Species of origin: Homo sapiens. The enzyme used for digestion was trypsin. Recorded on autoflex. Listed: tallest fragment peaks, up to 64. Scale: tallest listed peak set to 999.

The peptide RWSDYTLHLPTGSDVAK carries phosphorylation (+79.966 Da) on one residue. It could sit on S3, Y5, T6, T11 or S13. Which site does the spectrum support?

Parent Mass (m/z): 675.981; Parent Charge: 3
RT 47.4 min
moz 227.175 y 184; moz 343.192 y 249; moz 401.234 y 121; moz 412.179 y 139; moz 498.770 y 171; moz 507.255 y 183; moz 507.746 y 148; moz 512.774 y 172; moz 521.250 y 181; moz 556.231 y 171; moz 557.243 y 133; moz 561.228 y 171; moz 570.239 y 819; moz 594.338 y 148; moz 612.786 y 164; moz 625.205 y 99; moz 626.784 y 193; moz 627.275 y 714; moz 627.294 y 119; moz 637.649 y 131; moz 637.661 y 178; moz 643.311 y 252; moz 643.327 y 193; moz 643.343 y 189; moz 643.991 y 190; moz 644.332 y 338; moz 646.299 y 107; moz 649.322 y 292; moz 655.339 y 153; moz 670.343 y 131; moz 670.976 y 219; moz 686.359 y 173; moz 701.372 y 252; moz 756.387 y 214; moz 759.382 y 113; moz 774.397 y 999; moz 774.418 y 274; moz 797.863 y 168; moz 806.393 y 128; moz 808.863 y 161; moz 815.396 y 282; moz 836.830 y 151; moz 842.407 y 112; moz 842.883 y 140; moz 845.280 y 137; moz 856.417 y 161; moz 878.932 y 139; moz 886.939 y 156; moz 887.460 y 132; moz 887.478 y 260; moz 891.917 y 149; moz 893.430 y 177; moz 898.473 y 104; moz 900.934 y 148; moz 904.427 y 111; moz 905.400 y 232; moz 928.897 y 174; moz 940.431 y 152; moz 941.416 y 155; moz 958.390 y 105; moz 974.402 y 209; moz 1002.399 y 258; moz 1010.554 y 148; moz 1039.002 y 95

There is a fit between b4 at 625.205 and y13++ at 701.372 and S3, and none between b4 at 625.205 and y13++ at 701.372 and Y5. Placement on S3 fits b4 at 625.205 and y13++ at 701.372; placement on T6 does not. Checked against b8++ at 570.239, y8 at 774.397 and y9 at 887.478: S3 fits, no fit for T11. The modification lies on S3, hence RWS[Phospho]DYTLHLPTGSDVAK.

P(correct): 0.95
Peaks accounted for: {"y8": 774.397, "y9 +L": 887.478, "y10++ +H": 512.774, "y13++ +YTL": 701.372, "b2 +RW": 343.192, "b4 +S[Phospho]D": 625.205, "b7 +YTL": 1002.399, "b8++ +H": 570.239, "b9++ +L": 626.784, "b13++": 797.863, "b16++ +DVA": 940.431, "y8-H2O": 756.387, "b7-H3PO4": 904.427, "b8-H3PO4++": 521.250, "b8-H2O++": 561.228, "b14-H3PO4++": 806.393, "parent-H3PO4+++": 643.327}